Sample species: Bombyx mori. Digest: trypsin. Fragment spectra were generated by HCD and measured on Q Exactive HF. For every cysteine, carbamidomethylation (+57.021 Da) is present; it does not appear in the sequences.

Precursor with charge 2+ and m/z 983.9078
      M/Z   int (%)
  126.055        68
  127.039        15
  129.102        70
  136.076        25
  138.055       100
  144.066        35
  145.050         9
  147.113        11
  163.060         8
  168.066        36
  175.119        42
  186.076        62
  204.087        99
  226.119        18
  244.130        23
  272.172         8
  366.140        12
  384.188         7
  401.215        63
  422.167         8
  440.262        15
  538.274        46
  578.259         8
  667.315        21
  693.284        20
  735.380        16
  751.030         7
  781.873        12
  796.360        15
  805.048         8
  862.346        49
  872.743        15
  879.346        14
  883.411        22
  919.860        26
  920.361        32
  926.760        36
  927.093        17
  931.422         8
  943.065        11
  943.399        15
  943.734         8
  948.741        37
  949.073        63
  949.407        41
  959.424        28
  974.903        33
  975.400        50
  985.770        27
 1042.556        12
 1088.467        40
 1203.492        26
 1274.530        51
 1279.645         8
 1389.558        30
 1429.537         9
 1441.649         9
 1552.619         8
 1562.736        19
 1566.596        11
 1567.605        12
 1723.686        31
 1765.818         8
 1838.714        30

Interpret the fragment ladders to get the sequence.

With a charge of 2+, the precursor at m/z 983.9078 amounts to 1965.801 Da as a neutral molecule.

y ions, from the C-terminus, starting at water plus a proton (19.018):
y1 175.119: +156.101 = R
y3 401.215: +226.096 = a gap that fits E + P (order open)
y4 538.274: +137.059 = H
y5 667.315: +129.041 = E
y6 796.360: +129.045 = E
y7 959.424: +163.064 = Y
y8 1088.467: +129.043 = E
y9 1203.492: +115.025 = D
y10 1274.530: +71.038 = A
y11 1389.558: +115.028 = D
y12 1552.619: +163.061 = Y
y ion 1723.686: +171.067 = a gap that fits G + N (order open)
y ion 1838.714: +115.028 = possibly D
Going from the last y ion to the whole peptide (MH+): 128.09 = K

b ladder, starting at 1.007 for a proton, read from the N-terminus:
b2 244.130: +243.123 = a gap that fits D + K, or R + S (order open)
b ion 578.259: +334.129 = residues left unassigned
b ion 693.284: +115.025 = D
b ion 879.346: +186.062 = a gap that fits W, or A + D, or E + G (order open)
b ion 1429.537: +550.191 = residues left unassigned
b ion 1566.596: +137.059 = H
Going from the last b ion to the whole peptide (MH+ minus water): 382.20 = residues left unassigned

Partial sequence: K[115.028 Da][171.067 Da]YDADEYEEH[226.096 Da]R.

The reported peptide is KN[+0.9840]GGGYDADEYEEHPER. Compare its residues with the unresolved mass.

Gap 115.028 -> N[+0.9840] (115.027)
Gap 171.067 -> GGG (171.064)
Gap 226.096 -> PE (226.095)
Total: 1965.798 Da calculated, 1965.801 Da from the precursor.

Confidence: confident, 99%
Labelled peaks: Imm-Y = 136.076, y1 = 175.119, b2-H2O = 226.119, b2 = 244.130, y3-NH3 = 384.188, y3 = 401.215, y4 = 538.274, b6 = 578.259, y5 = 667.315, b7 = 693.284, y6 = 796.360, y15²⁺ = 862.346, b9 = 879.346, y16²⁺ = 919.860, y16²⁺ iso1 = 920.361, y7 = 959.424, prec-H2O²⁺ = 974.903, prec-NH3²⁺ = 975.400, y8 = 1088.467, y9 = 1203.492, y10 = 1274.530, y11 = 1389.558, b13 = 1429.537, y12 = 1552.619, b14 = 1566.596, b14 iso1 = 1567.605, y15 = 1723.686, y16 = 1838.714